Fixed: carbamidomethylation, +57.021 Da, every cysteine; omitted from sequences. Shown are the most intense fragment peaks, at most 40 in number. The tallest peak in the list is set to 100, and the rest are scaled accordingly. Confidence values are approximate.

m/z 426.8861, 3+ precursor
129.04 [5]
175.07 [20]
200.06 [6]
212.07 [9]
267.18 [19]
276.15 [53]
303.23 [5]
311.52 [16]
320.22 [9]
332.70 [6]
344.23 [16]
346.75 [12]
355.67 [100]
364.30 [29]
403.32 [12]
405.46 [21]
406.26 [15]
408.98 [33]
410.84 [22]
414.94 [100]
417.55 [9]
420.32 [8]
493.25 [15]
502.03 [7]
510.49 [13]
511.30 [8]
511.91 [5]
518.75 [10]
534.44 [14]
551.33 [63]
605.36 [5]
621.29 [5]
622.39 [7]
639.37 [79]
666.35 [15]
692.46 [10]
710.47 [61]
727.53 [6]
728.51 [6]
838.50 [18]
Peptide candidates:
* ELREEAQFTR	99%
Mods: none
Chemical formula: C54H87N17O19
Share of listed intensity explained: 36%
Cleavages seen: 7 of 9
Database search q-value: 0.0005
Neutral mass: 1277.636 Da
Assignments:
129.04 [5] unassigned
175.07 [20] y1+
200.06 [6] b3++
212.07 [9] y3++
267.18 [19] unassigned
276.15 [53] y2+
303.23 [5] unassigned
311.52 [16] y5++
320.22 [9] b5-H2O++
332.70 [6] unassigned
344.23 [16] unassigned
346.75 [12] unassigned
355.67 [100] b6-H2O++
364.30 [29] unassigned
403.32 [12] unassigned
405.46 [21] unassigned
406.26 [15] unassigned
408.98 [33] unassigned
410.84 [22] unassigned
414.94 [100] unassigned
417.55 [9] unassigned
420.32 [8] unassigned
493.25 [15] b8-H2O++
502.03 [7] unassigned
510.49 [13] unassigned
511.30 [8] unassigned
511.91 [5] unassigned
518.75 [10] y8++
534.44 [14] unassigned
551.33 [63] y4+
605.36 [5] y5-NH3+
621.29 [5] unassigned
622.39 [7] y5+
639.37 [79] unassigned
666.35 [15] unassigned
692.46 [10] unassigned
710.47 [61] unassigned
727.53 [6] unassigned
728.51 [6] unassigned
838.50 [18] unassigned

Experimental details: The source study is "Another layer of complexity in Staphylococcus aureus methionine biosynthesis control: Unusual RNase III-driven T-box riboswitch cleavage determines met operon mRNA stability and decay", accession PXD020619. The sample material stems from Staphylococcus aureus subsp. aureus str. Newman. Conditions of this sample: strain: Newman; material: cells; medium: chemically defined medium without methionine; treatment: methionine addition after methionine deprivation; dose: 10 mM methionine. Proteins were subjected to digestion with trypsin. Fragment tolerance: 0.5 m/z.